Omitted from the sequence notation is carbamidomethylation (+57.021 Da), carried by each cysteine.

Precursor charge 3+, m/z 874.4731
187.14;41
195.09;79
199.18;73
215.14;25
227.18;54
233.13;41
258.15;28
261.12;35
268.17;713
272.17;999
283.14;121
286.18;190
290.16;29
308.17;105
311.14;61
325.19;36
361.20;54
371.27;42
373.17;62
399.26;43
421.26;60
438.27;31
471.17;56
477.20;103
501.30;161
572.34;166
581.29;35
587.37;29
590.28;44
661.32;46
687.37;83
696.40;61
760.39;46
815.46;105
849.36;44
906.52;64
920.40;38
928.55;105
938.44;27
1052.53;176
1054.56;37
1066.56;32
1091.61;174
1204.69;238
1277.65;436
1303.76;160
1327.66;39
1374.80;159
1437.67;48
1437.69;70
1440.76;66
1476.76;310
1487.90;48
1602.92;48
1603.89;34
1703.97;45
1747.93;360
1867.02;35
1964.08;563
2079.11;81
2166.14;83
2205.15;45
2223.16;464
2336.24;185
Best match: ATILGSDPYTDLAVLYIKDAPKEK
Est. probability: 99%
Modifications: none
Molecular formula: C120H193N27O38
Error: -1.0 ppm
Bonds covered: 18 of 23
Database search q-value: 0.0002
Protein: Putative 2-alkenal reductase (NVIE_011300, A0A060HP70)
Protein positions: 143-166
Neutral mass: 2620.397 Da
Stretches of unproven order: A1-I3, P21-K24
Assigned peaks: 268.17 = b3-H2O, 1964.08 = y17, 2223.16 = y20, 1204.69 = y10, 286.18 = b3, 2336.24 = y21, 1091.61 = y9, 572.34 = y5, 501.30 = y4, 1303.76 = y11, 1374.80 = y12, 815.46 = y7, 928.55 = y8, 477.20 = internal DPYT, 687.37 = y6, 2166.14 = y19, 2079.11 = y18, 199.18 = internal IL-CO, 373.17 = internal LGSD, 227.18 = internal IL, 1487.90 = y13, 1602.92 = y14, 661.32 = internal PYTDLA, 2205.15 = y20-H2O, 1703.97 = y15, 590.28 = internal PYTDL, 399.26 = b4, 371.27 = a4, 187.14 = internal TI-CO, 233.13 = internal PY-CO, 261.12 = internal PY, 1867.02 = y16, 438.27 = b5-H2O, 258.15 = y2-H2O, 215.14 = internal TI

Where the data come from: Sample source (organism): Nitrososphaera viennensis EN76. Protease for the digest: trypsin. Recorded on Q Exactive Plus. Multiply charged fragments may be listed at their singly charged m/z, since the data were charge-deconvoluted.